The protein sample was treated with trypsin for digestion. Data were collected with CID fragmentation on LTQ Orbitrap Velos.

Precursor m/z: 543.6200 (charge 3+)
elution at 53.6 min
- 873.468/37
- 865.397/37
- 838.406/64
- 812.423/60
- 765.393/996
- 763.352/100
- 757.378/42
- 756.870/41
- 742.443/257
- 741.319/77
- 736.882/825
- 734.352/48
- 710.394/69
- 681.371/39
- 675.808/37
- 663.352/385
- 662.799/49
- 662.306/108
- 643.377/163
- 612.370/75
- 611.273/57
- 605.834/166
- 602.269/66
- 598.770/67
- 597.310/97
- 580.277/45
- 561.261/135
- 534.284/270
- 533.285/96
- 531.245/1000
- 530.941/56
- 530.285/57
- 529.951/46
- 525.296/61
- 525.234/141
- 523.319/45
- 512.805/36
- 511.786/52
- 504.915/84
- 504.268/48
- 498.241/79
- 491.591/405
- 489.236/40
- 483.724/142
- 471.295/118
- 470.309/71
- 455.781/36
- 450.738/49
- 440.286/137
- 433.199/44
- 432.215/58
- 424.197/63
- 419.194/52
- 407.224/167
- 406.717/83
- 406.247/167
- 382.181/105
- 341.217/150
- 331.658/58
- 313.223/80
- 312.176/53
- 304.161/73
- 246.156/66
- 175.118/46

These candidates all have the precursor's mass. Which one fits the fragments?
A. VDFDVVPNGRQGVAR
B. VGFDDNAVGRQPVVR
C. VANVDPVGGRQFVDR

VGFDDNAVGRQPVVR, choice B. b and y ions that find a matching peak: 3 for A, 11 for B and 2 for C.

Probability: 99%
Interpreted peaks:
175.118 → y1
304.161 → b3
406.247 → y7++
419.194 → b4
455.781 → y8++
470.309 → y4
491.591 → y13+++
580.277 → b11++
605.834 → y11++
663.352 → y12++
736.882 → y13++
765.393 → y14++